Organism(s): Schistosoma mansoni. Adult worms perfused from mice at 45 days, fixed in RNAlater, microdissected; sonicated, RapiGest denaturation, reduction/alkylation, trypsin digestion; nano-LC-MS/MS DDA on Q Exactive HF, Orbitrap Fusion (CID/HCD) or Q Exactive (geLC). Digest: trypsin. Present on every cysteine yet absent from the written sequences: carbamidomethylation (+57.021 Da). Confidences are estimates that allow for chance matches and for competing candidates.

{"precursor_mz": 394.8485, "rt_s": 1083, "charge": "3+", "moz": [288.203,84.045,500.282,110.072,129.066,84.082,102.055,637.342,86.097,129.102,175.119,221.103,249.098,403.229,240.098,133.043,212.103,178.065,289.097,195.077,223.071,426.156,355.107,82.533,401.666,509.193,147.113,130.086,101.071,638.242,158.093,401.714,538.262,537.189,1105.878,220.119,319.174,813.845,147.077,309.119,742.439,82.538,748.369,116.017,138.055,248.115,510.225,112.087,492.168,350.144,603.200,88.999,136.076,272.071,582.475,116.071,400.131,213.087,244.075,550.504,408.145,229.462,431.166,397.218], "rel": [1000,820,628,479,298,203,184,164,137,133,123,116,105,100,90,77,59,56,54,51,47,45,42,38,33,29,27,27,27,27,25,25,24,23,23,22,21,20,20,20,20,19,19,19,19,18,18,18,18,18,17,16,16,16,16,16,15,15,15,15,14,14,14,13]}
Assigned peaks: y1 (175.119), y2 (288.203), y3 (403.229), y4 (500.282), y5 (637.342), y5++ (319.174), y1-NH3 (158.093), y6-NH3 (748.369), b2-H2O (240.098), b3-H2O (400.131), a1 (102.055), int(PD) (213.087), int(QC) (289.097), int(HPD) (350.144), int(CQH) (426.156), imm. E-H2O (84.045), imm. L/I (86.097), imm. Q (101.071), imm. H (110.072), imm. R-NH3 (112.087), imm. C(cam) (133.043)
Ranking:
1. EQCQHPDLR (very high, 99%)
Modifications: only the fixed ones
Molecular formula: C47H75N17O17S
Precursor mass error: -0.9 ppm
Bonds covered: 5 of 8
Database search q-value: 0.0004
Residues the ladder does not order: E1-Q4